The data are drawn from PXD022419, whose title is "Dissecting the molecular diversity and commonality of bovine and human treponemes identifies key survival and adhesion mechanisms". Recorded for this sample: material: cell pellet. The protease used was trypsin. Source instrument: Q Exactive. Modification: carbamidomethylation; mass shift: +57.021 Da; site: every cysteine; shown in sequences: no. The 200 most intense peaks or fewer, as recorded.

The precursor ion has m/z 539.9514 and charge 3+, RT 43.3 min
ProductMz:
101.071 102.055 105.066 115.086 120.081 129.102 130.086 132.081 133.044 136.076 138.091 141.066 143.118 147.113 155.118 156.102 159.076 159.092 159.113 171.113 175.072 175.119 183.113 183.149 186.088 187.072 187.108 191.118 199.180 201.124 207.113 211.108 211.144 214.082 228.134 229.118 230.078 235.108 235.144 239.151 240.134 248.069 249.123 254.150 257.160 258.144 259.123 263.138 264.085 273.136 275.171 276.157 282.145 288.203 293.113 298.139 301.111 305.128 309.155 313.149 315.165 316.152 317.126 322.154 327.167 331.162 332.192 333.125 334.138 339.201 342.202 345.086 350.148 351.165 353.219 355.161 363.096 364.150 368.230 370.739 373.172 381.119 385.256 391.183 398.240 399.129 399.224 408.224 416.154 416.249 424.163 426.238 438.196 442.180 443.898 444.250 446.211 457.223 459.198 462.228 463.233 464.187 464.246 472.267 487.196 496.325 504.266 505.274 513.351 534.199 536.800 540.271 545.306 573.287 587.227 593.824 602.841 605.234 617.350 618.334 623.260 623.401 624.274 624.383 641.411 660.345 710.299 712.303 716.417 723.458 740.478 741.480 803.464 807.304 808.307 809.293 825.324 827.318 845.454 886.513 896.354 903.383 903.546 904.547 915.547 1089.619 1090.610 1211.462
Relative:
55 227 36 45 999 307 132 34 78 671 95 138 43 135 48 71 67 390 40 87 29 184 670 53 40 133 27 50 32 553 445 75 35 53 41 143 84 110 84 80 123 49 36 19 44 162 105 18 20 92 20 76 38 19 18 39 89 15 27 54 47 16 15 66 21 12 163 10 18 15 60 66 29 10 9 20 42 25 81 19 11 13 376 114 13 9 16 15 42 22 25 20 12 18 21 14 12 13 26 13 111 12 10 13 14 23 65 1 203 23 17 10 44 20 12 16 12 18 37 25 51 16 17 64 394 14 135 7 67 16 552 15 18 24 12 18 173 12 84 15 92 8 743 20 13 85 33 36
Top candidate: EVADNWYVQKPIR, probability 99%
Modified residues: none | Monoisotopic mass: 1616.8311 Da | Precursor mass error: +0.8 ppm | Precursor neutral mass: 1616.832 Da | Specificity: one end was not made by the enzyme
Peak assignments: imm. Q (101.071), a1+ (102.055), imm. Y (136.076), int(VA-CO) (143.118), int(AD-CO) (159.076), imm. W (159.092), int(VA) (171.113), y1+ (175.119), int(PI-CO) (183.149), int(AD) (187.072), a2+ (201.124), b2-H2O+ (211.108), int(PI) (211.144), int(VQ) (228.134), b2+ (229.118), int(DN) (230.078), int(YV-CO) (235.144), int(QK) (257.160), int(YV) (263.138), b3-H2O+ (282.145), y2+ (288.203), int(WY-CO) (322.154), int(WY) (350.148), y3-NH3+ (368.230), y6++ (370.739), y3+ (385.256), int(DNW) (416.154), int(ADNW) (487.196), y4-NH3+ (496.325), y4+ (513.351), y8-NH3++ (536.800), y9-NH3++ (593.824), y5-NH3+ (624.383), y5+ (641.411), y6-NH3+ (723.458), y6+ (740.478), y6+ M+1 (741.480), y7-NH3+ (886.513), y7+ (903.546), y7+ M+1 (904.547), y8+ (1089.619)